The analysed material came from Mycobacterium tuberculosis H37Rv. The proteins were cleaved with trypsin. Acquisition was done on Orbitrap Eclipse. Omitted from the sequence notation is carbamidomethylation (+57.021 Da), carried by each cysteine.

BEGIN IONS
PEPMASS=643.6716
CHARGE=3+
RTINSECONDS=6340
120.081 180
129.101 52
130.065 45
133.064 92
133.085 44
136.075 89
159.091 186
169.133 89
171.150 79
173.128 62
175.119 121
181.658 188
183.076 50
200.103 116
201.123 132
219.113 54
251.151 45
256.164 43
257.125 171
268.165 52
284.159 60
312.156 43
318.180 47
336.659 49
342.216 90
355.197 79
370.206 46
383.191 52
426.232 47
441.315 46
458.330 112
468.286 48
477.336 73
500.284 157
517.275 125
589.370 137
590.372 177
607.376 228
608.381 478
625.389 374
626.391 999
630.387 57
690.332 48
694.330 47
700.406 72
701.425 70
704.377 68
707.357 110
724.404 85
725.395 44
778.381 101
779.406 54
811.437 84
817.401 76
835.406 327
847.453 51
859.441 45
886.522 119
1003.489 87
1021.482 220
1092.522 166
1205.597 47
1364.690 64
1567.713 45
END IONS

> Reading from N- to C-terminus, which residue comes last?
Residue: arginine (R).

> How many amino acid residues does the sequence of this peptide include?
It has 19 residues.

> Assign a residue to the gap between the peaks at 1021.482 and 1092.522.
Taking the difference yields 71.040, in agreement with alanine (A), residue mass 71.037.

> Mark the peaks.
y1 +R at 175.119, y5 at 517.275, y6 +W[Trp->Kynurenin] at 707.357, y7 +A at 778.381, y8 +G at 835.406, y9 +W at 1021.482, y10 +A at 1092.522, y11 +I at 1205.597, b2 +AQ at 200.103, b3 +G at 257.125, b4 +L at 370.206, b8 at 724.404, y6-NH3 at 690.332, y8-H2O at 817.401, y9-H2O at 1003.489, b2-NH3 at 183.076, a4 at 342.216, internal AIA at 256.164, internal GLP at 268.165, internal PVS at 284.159, internal PVSA at 355.197, imm W at 159.091

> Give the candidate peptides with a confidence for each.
{"AQGLPVSAIAWGAW[Trp->Kynurenin]GEVGR": "90%"}